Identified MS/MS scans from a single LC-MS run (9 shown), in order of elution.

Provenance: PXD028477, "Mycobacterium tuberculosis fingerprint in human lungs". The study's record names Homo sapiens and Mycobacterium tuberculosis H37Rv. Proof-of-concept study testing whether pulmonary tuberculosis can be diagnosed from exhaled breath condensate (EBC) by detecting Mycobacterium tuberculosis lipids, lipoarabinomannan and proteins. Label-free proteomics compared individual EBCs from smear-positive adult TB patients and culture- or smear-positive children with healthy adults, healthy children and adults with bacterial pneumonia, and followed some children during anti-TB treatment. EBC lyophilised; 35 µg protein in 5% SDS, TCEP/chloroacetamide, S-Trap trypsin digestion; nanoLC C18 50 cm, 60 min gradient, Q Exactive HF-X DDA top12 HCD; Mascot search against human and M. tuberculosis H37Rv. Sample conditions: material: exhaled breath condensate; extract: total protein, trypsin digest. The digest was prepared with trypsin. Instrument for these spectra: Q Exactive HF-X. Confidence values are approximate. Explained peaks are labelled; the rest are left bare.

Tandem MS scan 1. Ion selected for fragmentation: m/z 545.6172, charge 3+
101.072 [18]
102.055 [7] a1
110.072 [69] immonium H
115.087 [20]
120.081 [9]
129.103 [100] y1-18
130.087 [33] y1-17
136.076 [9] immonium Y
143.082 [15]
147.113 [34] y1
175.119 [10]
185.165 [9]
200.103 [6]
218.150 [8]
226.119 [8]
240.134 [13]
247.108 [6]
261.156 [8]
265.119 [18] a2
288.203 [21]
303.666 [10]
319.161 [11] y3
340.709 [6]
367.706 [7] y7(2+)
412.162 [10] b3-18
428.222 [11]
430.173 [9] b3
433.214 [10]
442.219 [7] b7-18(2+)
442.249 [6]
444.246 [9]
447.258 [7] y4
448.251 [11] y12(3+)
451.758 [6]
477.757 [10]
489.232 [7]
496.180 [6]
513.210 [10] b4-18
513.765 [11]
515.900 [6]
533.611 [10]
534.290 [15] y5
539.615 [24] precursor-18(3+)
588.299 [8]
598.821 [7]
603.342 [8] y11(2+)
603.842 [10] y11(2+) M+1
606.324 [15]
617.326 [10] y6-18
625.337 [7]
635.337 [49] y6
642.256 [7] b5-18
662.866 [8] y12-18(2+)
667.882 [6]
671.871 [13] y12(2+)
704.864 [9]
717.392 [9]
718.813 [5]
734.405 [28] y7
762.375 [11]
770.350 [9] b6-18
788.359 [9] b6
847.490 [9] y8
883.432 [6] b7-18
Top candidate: EYHTEKLVTSKGDK
Est. probability: 0.99
Calculated monoisotopic mass: 1633.8312 Da
Mass error: -0.8 ppm
Organism: Homo sapiens

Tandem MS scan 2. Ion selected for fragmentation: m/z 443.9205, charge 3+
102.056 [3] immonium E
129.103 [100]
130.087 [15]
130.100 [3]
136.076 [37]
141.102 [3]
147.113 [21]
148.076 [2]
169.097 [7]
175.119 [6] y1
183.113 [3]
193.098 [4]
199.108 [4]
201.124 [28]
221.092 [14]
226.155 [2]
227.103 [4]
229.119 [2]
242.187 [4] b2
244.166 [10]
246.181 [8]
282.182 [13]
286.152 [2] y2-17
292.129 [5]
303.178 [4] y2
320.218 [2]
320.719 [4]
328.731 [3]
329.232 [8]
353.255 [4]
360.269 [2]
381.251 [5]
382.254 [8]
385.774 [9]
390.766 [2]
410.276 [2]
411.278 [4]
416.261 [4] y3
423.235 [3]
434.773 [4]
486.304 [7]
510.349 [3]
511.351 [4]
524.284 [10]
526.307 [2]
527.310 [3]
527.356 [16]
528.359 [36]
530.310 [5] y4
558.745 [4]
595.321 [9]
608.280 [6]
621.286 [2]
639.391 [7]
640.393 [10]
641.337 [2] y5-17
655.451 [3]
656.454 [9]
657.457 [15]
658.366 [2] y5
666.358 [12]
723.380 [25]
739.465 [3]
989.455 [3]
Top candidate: KLTISEQNIQR
Est. probability: 0.90
Calculated monoisotopic mass: 1328.7412 Da
Mass error: -1.2 ppm
Organism: Homo sapiens
Probable second peptide in the scan: YGAATFTR (2+, m/z 443.72): 221.092 -> b2, 292.129 -> b3, 423.235 -> y3, 524.284 -> y4, 595.321 -> y5, 666.358 -> y6, 723.380 -> y7

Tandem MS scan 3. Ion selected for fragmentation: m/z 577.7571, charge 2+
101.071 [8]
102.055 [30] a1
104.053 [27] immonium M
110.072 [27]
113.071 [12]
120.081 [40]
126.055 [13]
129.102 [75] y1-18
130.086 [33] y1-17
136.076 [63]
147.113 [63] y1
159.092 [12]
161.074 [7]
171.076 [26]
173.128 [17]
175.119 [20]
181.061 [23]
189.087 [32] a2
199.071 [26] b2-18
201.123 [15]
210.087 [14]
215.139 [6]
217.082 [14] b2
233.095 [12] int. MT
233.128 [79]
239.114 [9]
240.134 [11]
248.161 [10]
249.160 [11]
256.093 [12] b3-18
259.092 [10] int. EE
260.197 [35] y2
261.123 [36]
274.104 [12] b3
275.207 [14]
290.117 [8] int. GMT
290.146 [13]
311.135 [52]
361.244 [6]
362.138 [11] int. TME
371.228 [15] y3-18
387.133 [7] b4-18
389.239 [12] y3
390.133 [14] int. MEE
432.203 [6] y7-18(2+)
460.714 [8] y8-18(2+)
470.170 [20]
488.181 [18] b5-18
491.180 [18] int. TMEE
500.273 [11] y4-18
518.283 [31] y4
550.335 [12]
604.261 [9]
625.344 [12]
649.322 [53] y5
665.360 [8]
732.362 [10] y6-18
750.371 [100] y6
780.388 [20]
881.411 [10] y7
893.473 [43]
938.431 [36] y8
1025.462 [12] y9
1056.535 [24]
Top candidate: ESGMTMEELK
Est. probability: 0.99
Calculated monoisotopic mass: 1153.4995 Da
Mass error: +0.1 ppm
Organism: Homo sapiens

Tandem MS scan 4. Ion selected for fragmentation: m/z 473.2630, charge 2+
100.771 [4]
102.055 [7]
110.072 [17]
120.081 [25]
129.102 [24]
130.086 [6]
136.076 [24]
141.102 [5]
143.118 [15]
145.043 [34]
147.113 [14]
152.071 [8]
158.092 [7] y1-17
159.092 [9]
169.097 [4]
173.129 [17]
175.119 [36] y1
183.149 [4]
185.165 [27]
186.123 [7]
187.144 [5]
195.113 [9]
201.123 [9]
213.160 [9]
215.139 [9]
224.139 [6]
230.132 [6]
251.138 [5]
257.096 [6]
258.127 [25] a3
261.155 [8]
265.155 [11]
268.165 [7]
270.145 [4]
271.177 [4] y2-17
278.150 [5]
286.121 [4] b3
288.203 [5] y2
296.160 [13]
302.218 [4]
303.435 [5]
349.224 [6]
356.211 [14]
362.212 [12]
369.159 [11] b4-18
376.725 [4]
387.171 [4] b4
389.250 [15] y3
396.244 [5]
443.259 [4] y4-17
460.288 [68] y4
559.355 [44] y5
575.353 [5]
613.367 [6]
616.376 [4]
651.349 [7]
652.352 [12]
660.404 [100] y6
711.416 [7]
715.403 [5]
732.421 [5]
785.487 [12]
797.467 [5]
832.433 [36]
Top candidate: MPGTVATLR
Est. probability: 0.99
Calculated monoisotopic mass: 944.5113 Da
Mass error: +0.1 ppm
Organism: Homo sapiens

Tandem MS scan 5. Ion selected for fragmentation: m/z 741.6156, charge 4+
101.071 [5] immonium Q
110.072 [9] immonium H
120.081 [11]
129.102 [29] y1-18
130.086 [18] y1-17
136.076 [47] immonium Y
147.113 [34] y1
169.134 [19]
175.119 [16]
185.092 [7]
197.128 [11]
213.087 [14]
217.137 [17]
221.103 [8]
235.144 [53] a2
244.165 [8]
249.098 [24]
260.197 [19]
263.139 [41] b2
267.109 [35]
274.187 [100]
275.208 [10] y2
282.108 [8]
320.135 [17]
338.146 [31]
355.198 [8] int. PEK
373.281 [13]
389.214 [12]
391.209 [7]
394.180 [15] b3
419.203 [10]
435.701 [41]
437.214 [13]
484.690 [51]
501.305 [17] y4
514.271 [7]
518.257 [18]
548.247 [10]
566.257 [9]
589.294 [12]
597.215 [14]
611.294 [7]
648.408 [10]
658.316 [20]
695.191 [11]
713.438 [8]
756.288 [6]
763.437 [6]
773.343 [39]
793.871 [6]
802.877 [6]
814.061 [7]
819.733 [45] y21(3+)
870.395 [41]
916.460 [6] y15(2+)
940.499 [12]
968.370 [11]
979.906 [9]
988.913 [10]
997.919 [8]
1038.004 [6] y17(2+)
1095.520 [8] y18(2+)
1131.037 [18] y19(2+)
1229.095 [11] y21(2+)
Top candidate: YVMLPVADQDQC(+57.02)IRHYEGSTVPEKK
Est. probability: 0.90
Calculated monoisotopic mass: 2962.4317 Da
Mass error: +0.5 ppm
Organism: Homo sapiens

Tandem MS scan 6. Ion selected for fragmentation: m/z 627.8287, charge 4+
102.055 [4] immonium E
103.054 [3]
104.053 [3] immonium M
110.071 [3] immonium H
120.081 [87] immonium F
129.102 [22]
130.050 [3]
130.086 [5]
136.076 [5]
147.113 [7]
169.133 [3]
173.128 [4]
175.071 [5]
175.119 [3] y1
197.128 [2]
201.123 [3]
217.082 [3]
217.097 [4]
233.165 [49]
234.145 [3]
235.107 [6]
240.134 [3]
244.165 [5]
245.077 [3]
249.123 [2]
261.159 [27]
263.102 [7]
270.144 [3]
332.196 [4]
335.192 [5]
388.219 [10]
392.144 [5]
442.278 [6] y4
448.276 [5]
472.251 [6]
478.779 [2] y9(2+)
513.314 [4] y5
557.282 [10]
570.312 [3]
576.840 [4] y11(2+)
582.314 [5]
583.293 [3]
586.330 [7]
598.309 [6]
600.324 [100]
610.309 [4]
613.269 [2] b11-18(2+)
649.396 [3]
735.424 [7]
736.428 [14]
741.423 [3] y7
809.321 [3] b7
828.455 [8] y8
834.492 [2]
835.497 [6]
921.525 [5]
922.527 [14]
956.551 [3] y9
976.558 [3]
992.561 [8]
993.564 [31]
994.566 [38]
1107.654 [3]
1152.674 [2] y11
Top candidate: (-17.03)-QEDMKGHFSISIPVKSDIAPVAR
Est. probability: 0.90
Calculated monoisotopic mass: 2507.2842 Da
Mass error: +0.6 ppm
Organism: Homo sapiens
Probable second peptide in the scan: FLASVSTVLTSK (2+, m/z 626.86): 147.113 -> y1, 234.145 -> y2, 261.159 -> b2, 332.196 -> b3, 335.192 -> y3, 448.276 -> y4, 735.424 -> y7, 834.492 -> y8, 921.525 -> y9, 992.561 -> y10

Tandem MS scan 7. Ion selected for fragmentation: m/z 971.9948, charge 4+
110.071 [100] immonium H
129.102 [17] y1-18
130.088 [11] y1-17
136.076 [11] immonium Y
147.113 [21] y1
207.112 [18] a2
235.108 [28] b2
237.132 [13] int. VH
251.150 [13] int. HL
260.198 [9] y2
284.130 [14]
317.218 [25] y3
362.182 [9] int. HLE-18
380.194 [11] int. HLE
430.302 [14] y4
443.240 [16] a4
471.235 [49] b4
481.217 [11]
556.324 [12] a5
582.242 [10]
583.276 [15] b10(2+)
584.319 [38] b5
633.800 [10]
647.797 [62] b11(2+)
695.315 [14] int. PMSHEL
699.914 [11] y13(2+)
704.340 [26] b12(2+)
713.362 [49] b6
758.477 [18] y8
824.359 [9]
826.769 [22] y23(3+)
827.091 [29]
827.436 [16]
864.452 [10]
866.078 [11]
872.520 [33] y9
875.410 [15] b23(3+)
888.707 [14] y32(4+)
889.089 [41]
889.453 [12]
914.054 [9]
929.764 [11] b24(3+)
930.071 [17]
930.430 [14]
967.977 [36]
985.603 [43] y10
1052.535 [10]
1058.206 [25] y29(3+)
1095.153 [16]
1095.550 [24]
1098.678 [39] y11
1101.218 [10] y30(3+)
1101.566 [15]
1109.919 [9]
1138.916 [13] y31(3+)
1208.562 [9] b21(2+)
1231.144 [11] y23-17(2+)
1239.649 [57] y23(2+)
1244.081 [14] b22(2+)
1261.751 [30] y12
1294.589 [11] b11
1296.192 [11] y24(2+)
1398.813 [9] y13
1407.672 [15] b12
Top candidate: SFVHLEPMSHELPC(+57.02)GHTQTVQAHYILNGGTLLGLK
Est. probability: 0.99
Calculated monoisotopic mass: 3883.9502 Da
Mass error: -0.0 ppm
Organism: Homo sapiens

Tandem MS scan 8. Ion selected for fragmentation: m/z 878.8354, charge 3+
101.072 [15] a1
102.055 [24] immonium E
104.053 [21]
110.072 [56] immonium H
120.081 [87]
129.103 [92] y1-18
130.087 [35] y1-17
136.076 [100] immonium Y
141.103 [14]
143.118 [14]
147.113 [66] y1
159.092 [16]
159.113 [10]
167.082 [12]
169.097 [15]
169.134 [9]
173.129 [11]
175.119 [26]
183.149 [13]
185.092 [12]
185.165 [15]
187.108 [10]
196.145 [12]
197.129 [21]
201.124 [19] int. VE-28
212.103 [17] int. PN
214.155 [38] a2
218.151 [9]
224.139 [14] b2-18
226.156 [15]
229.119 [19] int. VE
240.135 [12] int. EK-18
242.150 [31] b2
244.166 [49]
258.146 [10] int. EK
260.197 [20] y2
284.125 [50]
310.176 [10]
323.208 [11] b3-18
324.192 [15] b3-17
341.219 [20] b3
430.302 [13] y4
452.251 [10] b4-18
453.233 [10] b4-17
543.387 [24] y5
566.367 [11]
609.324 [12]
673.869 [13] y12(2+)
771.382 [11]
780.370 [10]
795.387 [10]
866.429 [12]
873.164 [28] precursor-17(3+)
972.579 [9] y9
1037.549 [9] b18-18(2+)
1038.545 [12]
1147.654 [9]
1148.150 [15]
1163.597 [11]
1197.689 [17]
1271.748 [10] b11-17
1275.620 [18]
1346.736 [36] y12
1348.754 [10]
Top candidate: QLVEIEKVVLHPNYSQVDIGLIK
Est. probability: 0.90
Calculated monoisotopic mass: 2633.4792 Da
Mass error: +1.9 ppm
Organism: Homo sapiens

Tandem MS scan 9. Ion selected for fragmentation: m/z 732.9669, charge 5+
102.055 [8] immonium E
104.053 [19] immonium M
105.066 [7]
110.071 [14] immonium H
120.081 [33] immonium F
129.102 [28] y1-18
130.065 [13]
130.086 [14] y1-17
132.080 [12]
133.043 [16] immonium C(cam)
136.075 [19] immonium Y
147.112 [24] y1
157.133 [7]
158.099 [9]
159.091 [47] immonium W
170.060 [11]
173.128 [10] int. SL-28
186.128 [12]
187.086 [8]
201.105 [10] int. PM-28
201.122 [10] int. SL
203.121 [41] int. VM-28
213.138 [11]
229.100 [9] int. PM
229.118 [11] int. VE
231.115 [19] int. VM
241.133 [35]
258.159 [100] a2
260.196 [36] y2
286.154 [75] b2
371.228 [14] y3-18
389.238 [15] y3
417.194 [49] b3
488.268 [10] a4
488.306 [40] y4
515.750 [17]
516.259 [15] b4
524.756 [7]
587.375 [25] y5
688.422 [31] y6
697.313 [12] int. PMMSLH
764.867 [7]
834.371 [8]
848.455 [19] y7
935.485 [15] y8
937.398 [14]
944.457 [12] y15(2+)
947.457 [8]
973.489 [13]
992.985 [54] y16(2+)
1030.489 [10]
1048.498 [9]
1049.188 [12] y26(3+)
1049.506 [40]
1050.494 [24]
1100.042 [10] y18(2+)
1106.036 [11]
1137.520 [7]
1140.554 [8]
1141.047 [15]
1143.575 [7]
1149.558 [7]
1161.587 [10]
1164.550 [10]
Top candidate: WVMVPMMSLHHLTIPYFRDEELSC(+57.02)TVVELK
Est. probability: 0.90
Calculated monoisotopic mass: 3659.8013 Da
Mass error: -0.9 ppm
Organism: Homo sapiens